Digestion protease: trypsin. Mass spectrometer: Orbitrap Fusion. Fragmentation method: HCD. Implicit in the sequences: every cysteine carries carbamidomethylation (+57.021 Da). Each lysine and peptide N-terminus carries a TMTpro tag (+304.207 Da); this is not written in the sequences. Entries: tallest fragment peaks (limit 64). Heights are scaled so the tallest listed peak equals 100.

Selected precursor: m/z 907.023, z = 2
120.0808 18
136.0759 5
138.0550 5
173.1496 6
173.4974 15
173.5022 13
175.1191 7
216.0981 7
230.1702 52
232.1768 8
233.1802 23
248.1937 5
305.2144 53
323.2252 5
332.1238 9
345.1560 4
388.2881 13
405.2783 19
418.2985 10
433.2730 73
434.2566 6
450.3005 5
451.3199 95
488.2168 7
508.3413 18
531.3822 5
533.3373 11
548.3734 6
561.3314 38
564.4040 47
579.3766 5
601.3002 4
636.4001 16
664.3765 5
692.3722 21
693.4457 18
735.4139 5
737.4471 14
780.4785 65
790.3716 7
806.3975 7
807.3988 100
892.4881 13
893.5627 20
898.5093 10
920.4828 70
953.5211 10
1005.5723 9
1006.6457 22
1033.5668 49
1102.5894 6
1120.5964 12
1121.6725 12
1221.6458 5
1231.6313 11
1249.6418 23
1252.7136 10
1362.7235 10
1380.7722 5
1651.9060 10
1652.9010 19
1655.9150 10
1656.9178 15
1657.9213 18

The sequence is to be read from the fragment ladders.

Neutral mass 1812.031 Da (precursor m/z 907.023, 2+).

Start at 19.018 (water plus a proton) and follow the y series from the C-terminus:
y1 451.3199: +432.3021 = K(+304.21)
y2 564.4040: +113.0841 = L/I
y3 693.4457: +129.0417 = E
y4 780.4785: +87.0328 = S
y5 893.5627: +113.0842 = L/I
y6 1006.6457: +113.0830 = L/I
y7 1121.6725: +115.0268 = D
y8 1252.7136: +131.0411 = M
y9 1380.7722: +128.0586 = Q
Last y ion to MH+: 432.27 = Q with the terminal +304.21

b ladder (N-terminus first), start = proton (1.007):
b1 433.2730: +432.2657 = Q with the terminal +304.21
b2 561.3314: +128.0584 = Q
b3 692.3722: +131.0408 = M
b4 807.3988: +115.0266 = D
b5 920.4828: +113.0840 = L/I
b6 1033.5668: +113.0840 = L/I
b7 1120.5964: +87.0296 = S
b8 1249.6418: +129.0454 = E
b9 1362.7235: +113.0817 = L/I
From the final b ion to the whole peptide (MH+ minus water): 432.30 = K(+304.21)

QQMDLISELK is the matched peptide, and its calculated mass is 1812.031 Da. Caveat: nothing in these steps tells L from I.

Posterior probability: 99%
Peaks accounted for: 305.21 -> intact tag, 405.28 -> a_1, 433.27 -> b_1, 451.32 -> y_1, 488.22 -> QMDL internal, 533.34 -> a_2, 561.33 -> b_2, 564.40 -> y_2, 664.38 -> a_3, 692.37 -> b_3, 693.45 -> y_3, 780.48 -> y_4, 790.37 -> b_4-17, 807.40 -> b_4, 892.49 -> a_5, 893.56 -> y_5, 898.51 -> parent-17^2, 920.48 -> b_5, 1005.57 -> a_6, 1006.65 -> y_6, 1033.57 -> b_6, 1102.59 -> b_7-18, 1120.60 -> b_7, 1121.67 -> y_7, 1221.65 -> a_8, 1231.63 -> b_8-18, 1249.64 -> b_8, 1252.71 -> y_8, 1362.72 -> b_9, 1380.77 -> y_9